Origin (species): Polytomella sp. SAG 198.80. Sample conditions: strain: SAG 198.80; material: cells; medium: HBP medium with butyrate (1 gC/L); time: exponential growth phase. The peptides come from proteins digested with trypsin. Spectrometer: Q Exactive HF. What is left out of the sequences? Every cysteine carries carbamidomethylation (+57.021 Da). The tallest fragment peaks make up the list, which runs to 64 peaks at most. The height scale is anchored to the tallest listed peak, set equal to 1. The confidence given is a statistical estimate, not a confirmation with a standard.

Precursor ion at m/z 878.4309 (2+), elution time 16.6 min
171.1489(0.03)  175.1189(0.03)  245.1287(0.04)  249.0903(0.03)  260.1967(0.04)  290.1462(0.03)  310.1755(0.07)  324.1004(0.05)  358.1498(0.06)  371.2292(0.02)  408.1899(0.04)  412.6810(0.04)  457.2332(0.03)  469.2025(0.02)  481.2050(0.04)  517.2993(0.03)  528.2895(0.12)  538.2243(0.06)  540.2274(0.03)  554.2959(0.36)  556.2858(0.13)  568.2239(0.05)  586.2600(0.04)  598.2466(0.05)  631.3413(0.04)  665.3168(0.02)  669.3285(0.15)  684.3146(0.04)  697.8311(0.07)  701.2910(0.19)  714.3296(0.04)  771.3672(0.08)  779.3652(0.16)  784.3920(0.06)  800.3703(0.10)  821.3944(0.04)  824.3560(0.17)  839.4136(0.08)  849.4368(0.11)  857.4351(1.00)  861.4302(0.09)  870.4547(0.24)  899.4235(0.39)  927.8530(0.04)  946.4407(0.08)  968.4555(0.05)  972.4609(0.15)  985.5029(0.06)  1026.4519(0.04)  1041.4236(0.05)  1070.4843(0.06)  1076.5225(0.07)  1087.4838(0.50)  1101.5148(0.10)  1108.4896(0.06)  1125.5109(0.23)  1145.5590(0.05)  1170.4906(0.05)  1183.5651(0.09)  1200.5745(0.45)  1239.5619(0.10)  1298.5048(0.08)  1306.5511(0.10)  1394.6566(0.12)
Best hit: VVYGHLDDPENQELK
Conf.: 0.99
Alternatives: none
Modifications: none
Chemical formula: C77H118N20O27
Intensity explained: 57%
Bonds covered: 11 of 14
Precursor neutral mass: 1754.847 Da
Stretches of unproven order: P9-E10, L14-K15
Ion assignments:
- 171.1489: a2
- 260.1967: y2
- 358.1498: int. YGH
- 371.2292: y3-H2O
- 469.2025: int. PENQ
- 481.2050: int. HLDD
- 517.2993: y4
- 528.2895: a5
- 556.2858: b5
- 598.2466: int. PENQE
- 631.3413: y5
- 669.3285: y11(2+)
- 684.3146: b12(2+)
- 697.8311: y12(2+)
- 779.3652: y13(2+)
- 784.3920: b7
- 857.4351: y7
- 899.4235: b8
- 972.4609: y8
- 1087.4838: y9
- 1125.5109: b10
- 1200.5745: y10
- 1239.5619: b11
- 1394.6566: y12